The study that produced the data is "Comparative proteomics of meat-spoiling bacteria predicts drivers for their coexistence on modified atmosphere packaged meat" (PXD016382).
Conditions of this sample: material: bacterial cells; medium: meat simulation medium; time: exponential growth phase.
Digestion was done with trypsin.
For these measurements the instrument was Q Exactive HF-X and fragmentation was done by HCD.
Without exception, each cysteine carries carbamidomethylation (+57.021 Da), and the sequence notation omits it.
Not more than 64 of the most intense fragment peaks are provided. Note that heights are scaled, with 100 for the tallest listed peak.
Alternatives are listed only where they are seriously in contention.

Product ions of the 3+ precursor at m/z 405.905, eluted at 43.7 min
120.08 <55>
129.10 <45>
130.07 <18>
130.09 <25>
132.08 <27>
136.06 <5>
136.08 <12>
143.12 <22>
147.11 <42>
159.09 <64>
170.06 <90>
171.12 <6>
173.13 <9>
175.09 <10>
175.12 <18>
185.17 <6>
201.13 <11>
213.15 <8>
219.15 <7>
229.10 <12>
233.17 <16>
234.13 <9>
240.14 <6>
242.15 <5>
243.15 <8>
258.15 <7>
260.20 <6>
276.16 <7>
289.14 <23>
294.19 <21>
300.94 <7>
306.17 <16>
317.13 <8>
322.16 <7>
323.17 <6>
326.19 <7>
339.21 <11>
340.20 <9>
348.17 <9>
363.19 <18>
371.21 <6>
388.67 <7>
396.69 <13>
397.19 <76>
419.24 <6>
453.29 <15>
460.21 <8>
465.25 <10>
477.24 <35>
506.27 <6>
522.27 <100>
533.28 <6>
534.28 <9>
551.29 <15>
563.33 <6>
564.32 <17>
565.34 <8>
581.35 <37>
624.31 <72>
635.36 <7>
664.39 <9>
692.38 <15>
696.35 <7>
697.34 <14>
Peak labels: 120.08 (imm. F), 129.10 (y1-H2O), 130.09 (y1-NH3), 147.11 (y1), 229.10 (int(GGN)), 242.15 (int(LAG)), 243.15 (b2), 294.19 (y2), 323.17 (b3-NH3), 339.21 (b7-NH3++), 340.20 (b3), 453.29 (b4), 465.25 (y4), 522.27 (y5), 563.33 (b6-H2O), 564.32 (b6-NH3), 581.35 (b6), 635.36 (y6), 692.38 (y7)
Candidate sequences:
#1 KNPLAGLGGNFK [confident]
Modified residues: none
Cleavages seen: 9 of 11
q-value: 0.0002
Organism: Brochothrix thermosphacta
Order taken from the database: K1-N2, G9-N10